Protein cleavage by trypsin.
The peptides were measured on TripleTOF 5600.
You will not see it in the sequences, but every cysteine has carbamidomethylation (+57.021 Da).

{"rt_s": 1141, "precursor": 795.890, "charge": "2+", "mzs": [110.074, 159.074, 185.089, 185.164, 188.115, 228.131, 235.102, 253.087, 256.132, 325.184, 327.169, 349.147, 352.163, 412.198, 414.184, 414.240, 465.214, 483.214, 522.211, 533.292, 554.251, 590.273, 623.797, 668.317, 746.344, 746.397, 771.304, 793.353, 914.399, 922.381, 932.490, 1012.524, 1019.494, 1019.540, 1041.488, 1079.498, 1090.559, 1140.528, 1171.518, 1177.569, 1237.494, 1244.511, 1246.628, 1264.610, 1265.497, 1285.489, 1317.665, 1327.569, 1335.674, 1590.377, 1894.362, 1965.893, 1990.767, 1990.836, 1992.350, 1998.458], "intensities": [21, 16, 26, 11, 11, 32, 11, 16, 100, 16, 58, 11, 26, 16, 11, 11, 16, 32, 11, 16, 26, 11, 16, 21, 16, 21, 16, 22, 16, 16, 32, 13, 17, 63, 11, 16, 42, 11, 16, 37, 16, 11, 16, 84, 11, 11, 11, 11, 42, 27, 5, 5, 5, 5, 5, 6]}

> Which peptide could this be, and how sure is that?
(+42.01)-AAAASSASSVHDFTVK - secure, 99%

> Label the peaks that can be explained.
b3 at 256.132; y12 at 1264.610; y9 at 1019.540; b4 at 327.169; y10 at 1090.559; y13 at 1335.674; y11 at 1177.569; a3 at 228.131; b6-H2O at 483.214; y8 at 932.490; b2 at 185.089; internal VHD at 352.163; b7-H2O at 554.251; y6 at 746.397; immonium H at 110.074; b9 at 746.344; y12-H2O^2+ at 623.797; b12-H2O at 1079.498; y12-H2O at 1246.628; y13-H2O at 1317.665; b14-H2O at 1327.569